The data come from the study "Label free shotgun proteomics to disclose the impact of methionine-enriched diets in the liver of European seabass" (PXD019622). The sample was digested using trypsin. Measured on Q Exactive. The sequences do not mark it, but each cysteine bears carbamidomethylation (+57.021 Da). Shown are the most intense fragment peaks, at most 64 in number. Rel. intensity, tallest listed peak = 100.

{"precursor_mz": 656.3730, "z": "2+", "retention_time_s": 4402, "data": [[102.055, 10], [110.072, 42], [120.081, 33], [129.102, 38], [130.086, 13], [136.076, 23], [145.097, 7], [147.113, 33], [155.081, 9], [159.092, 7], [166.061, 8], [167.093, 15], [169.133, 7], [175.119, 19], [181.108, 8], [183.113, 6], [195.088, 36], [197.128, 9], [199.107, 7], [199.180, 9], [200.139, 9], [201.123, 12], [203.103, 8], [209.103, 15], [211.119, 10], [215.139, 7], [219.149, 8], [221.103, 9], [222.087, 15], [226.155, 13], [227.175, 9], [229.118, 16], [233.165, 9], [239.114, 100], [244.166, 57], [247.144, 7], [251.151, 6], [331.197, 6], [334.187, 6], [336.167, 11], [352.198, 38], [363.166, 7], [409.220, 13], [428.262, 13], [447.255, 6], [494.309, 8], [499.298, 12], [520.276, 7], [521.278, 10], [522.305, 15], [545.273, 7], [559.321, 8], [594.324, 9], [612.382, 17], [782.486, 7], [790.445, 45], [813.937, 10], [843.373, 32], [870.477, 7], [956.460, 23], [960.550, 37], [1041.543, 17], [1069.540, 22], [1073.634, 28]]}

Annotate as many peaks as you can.
110.072 immonium H, 120.081 immonium F, 129.102 y1-H2O+, 130.086 y1-NH3+, 147.113 y1+, 169.133 PV-CO internal, 197.128 PV internal, 211.119 a2+, 219.149 VF-CO internal, 221.103 b2-H2O+, 239.114 b2+, 247.144 VF internal, 251.151 HL internal, 334.187 b3-H2O+, 352.198 b3+, 409.220 b4+, 447.255 y4+, 494.309 a5+, 522.305 b5+, 545.273 PVFNS internal, 594.324 y5+, 790.445 y7+, 960.550 y9+, 1073.634 y10+

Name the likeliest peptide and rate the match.
1. THLGLPVFNSVK 99%

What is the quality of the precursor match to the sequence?
m/z (calc) = 656.3746; error = -2.5 ppm.

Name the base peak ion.
Identity of m/z 239.114: b2+ - the first 2 residues (TH), charge 1+.